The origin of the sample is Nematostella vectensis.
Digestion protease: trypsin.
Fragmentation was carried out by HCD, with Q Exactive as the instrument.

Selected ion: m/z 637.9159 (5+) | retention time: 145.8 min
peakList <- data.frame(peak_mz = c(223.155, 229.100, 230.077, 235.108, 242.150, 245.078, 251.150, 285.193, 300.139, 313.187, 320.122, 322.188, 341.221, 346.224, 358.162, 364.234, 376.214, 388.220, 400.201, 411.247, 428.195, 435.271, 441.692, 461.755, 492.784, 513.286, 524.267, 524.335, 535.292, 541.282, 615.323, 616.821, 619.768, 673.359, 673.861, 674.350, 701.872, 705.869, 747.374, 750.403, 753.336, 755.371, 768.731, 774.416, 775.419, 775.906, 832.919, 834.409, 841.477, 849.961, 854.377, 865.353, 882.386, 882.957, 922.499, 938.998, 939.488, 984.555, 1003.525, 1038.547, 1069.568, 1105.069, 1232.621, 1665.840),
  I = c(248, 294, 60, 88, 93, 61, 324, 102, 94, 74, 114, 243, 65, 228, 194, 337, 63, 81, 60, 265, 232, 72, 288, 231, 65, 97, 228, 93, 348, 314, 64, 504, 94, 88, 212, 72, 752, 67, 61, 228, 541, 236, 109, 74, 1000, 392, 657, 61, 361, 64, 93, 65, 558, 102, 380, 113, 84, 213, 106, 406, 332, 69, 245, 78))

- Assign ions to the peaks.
  411.247  y3+
524.335  y4+
388.220  y6++
922.499  y7+
461.755  y7++
1069.568  y8+
535.292  y8++
1232.621  y9+
616.821  y9++
673.359  y10++
701.872  y11++
832.919  y13++
938.998  y15++
1038.547  y18++
768.731  y20+++
251.150  b2+
364.234  b3+
524.267  b4+
753.336  b6+
882.386  b7+
441.692  b7++
619.768  b11++
346.224  b3-H2O+
865.353  b7-NH3+
223.155  a2+
229.100  PM internal
230.077  DN internal
242.150  GAL internal
300.139  PMA internal
313.187  AGAL internal
320.122  DFG internal
341.221  GALV internal
428.195  PMAGA internal
541.282  PMAGAL internal

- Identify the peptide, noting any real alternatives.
  - HIIC[Carbamidomethyl]DNEPMAGALVDFGLYFFHNLHVR - 0.99

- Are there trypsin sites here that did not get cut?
  Missed cleavages: none.

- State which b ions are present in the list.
  b2, b3, b4, b6, b7 and b11.

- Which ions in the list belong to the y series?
  y3, y4, y6, y7, y8, y9, y10, y11, y13, y15, y18 and y20.

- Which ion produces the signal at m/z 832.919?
  You are looking at y13++ at m/z 832.919, which corresponds to the last 13 residues (DFGLYFFHNLHVR), charge 2+.